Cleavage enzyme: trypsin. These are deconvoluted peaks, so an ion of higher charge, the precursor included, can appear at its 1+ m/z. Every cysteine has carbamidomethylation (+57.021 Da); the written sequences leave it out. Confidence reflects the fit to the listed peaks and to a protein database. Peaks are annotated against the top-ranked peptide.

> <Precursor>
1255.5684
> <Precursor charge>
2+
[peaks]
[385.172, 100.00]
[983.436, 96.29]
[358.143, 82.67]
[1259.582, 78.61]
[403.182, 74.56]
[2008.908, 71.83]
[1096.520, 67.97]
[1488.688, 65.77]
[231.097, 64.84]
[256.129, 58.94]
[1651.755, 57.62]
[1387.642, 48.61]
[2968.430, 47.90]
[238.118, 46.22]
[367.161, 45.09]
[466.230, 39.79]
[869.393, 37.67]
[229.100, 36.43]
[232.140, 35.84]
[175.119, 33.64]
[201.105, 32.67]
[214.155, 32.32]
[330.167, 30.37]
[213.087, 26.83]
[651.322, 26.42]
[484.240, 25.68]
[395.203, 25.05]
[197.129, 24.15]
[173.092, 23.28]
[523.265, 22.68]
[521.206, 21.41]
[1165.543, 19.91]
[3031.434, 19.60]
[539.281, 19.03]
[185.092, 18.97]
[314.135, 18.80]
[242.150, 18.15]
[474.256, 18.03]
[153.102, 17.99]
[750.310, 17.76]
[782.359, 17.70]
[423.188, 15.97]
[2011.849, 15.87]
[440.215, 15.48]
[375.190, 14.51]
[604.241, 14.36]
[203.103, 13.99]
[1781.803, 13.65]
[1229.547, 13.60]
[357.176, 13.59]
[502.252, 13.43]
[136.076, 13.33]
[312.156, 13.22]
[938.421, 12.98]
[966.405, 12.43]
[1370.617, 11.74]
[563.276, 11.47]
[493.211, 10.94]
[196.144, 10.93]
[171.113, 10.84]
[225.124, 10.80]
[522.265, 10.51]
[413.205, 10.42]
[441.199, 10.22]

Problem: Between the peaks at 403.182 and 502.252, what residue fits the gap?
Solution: The gap amounts to 99.070; the matching residue is valine (V) at residue mass 99.068.

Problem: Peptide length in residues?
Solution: 21 amino acid residues.

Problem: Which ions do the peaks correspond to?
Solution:
m/z 175.119: y1
m/z 232.140: y2
m/z 395.203: y3
m/z 523.265: y4
m/z 651.322: y5
m/z 782.359: y6
m/z 869.393: y7
m/z 983.436: y8
m/z 1096.520: y9
m/z 1259.582: y10
m/z 1387.642: y11
m/z 1488.688: y12
m/z 1651.755: y13
m/z 173.092: b2
m/z 403.182: b4
m/z 502.252: b5
m/z 966.405: y8-17
m/z 1370.617: y11-17
m/z 256.129: b3-18
m/z 385.172: b4-18
m/z 484.240: b5-18
m/z 375.190: a4
m/z 474.256: a5
m/z 185.092: int TT-18
m/z 197.129: int VP
m/z 201.105: int PM-28
m/z 203.103: int TT
m/z 213.087: int TE-18
m/z 229.100: int PM
m/z 231.097: int TE
m/z 312.156: int TEV-18
m/z 330.167: int TEV
m/z 358.143: int PME
m/z 521.206: int PMEY
m/z 750.310: int PMEYTQ
m/z 136.076: imm Y

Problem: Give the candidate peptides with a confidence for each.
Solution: ATTEVPMEYTQYINSMQQYGR (confidence 99%)

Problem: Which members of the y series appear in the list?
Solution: y1, y2, y3, y4, y5, y6, y7, y8, y9, y10, y11, y12 and y13.

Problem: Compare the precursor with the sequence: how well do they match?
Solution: Referenced to the computed m/z of 1255.5700, the error is -1.2 ppm.

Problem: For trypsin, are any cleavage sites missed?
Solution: Missed cleavages: none.